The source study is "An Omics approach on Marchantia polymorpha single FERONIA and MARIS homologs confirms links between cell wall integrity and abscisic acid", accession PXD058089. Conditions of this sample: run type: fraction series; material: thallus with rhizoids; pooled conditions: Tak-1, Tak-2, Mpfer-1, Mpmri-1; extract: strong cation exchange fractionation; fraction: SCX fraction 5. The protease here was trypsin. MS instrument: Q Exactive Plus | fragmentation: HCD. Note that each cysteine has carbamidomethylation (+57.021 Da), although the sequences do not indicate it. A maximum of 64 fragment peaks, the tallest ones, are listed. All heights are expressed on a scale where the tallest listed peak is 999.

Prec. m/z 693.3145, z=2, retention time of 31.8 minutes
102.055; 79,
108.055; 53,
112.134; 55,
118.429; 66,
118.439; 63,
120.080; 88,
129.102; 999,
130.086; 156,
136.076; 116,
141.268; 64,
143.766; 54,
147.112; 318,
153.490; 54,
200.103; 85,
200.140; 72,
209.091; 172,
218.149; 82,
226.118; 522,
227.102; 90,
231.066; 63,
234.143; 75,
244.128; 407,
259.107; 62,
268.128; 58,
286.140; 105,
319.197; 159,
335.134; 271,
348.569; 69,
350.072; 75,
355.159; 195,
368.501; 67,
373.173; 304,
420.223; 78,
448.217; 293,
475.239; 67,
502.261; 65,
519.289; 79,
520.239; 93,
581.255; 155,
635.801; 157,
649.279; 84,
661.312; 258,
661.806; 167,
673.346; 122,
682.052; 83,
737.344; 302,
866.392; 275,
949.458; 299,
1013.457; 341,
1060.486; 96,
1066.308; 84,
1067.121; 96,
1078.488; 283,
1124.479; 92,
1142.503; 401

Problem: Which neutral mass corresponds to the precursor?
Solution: The expression (m/z − 1.00728) × 2 evaluates to 1384.614 Da.

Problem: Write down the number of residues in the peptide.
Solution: The peptide has 12 residues.

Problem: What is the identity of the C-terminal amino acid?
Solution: Lysine [K].

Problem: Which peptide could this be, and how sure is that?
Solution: DKEFEGVM[+15.9949]DTAK (99%)

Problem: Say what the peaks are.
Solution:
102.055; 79 imm E,
108.055; 53 unassigned,
112.134; 55 unassigned,
118.429; 66 unassigned,
118.439; 63 unassigned,
120.080; 88 imm F,
129.102; 999 y(1)-H2O,
130.086; 156 y(1)-NH3,
136.076; 116 unassigned,
141.268; 64 unassigned,
143.766; 54 unassigned,
147.112; 318 y(1),
153.490; 54 unassigned,
200.103; 85 unassigned,
200.140; 72 y(2)-H2O,
209.091; 172 unassigned,
218.149; 82 y(2),
226.118; 522 b(2)-H2O,
227.102; 90 b(2)-NH3,
231.066; 63 unassigned,
234.143; 75 unassigned,
244.128; 407 b(2),
259.107; 62 unassigned,
268.128; 58 internal-EGV-H2O,
286.140; 105 internal-EGV,
319.197; 159 y(3),
335.134; 271 unassigned,
348.569; 69 unassigned,
350.072; 75 unassigned,
355.159; 195 b(3)-H2O,
368.501; 67 unassigned,
373.173; 304 b(3),
420.223; 78 unassigned,
448.217; 293 unassigned,
475.239; 67 unassigned,
502.261; 65 unassigned,
519.289; 79 unassigned,
520.239; 93 b(4),
581.255; 155 y(5),
635.801; 157 y(11)++,
649.279; 84 b(5),
661.312; 258 precursor-CH4SO++,
661.806; 167 unassigned,
673.346; 122 y(7)-CH4SO,
682.052; 83 unassigned,
737.344; 302 y(7),
866.392; 275 y(8),
949.458; 299 y(9)-CH4SO,
1013.457; 341 y(9),
1060.486; 96 unassigned,
1066.308; 84 unassigned,
1067.121; 96 unassigned,
1078.488; 283 unassigned,
1124.479; 92 y(10)-H2O,
1142.503; 401 y(10)

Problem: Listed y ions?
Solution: y1, y2, y3, y5, y7, y8, y9, y10 and y11.

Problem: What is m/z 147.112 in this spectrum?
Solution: That's y(1) at m/z 147.112, in other words the last residue (K), charge 1+.

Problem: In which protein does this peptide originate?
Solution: Pullulanase (AXG93_1130s1110, A0A176VFY2), residues 321 to 332 (shared; other genes: 1).

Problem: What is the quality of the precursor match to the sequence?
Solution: Referenced to the computed m/z of 693.3163, the error is -2.6 ppm.